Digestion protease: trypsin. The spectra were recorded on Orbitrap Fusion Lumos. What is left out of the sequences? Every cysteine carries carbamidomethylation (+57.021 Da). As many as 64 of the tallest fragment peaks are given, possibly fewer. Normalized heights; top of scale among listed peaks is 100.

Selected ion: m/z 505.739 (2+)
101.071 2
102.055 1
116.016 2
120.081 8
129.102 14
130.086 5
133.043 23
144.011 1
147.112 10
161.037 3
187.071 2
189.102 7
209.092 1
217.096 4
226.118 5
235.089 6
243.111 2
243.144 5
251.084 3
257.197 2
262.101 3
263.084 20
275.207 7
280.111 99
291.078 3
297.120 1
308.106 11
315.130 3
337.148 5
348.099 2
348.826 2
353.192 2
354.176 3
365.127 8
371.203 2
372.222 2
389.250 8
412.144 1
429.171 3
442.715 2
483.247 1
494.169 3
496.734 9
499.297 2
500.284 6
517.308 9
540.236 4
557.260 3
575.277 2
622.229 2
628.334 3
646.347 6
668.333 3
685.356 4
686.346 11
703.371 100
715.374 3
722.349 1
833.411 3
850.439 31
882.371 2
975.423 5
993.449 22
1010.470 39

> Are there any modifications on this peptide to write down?
Modifications to report: none.

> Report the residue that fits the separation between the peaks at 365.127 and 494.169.
The step is 129.042; glutamate (E) has residue mass 129.043 and matches it.

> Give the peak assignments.
ion	m/z
y6	703.371
a2	280.111
precursor	1010.470
y7	850.439
a1	133.043
y1-H2O	129.102
y6-NH3	686.346
b2	308.106
y1	147.112
precursor-H2O^2	496.734
y4	517.308
b3	365.127
y3	389.250
immonium F	120.081
y2	275.207
y4-NH3	500.284
y5	646.347
int NK	243.144
y1-NH3	130.086
y6-H2O	685.356
int GEQ	315.130
b4	494.169
int GEQN	429.171
y5-H2O	628.334
y7-NH3	833.411
y4-H2O	499.297
int GE	187.071
y3-NH3	372.222
immonium Q	101.071
y2-H2O	257.197
b5	622.229
int QNK	371.203
int GEQ-H2O	297.120
immonium E	102.055

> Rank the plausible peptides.
#1 CFGEQNKK (prob. 0.99)

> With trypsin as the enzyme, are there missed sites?
1; cleavage was missed after K7.

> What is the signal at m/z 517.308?
At m/z 517.308 the ion is y4, which denotes the last 4 residues (QNKK), charge 1+.

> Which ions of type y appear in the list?
y1, y2, y3, y4, y5, y6 and y7.

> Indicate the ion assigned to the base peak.
m/z 703.371 is y6: the last 6 residues (GEQNKK), charge 1+.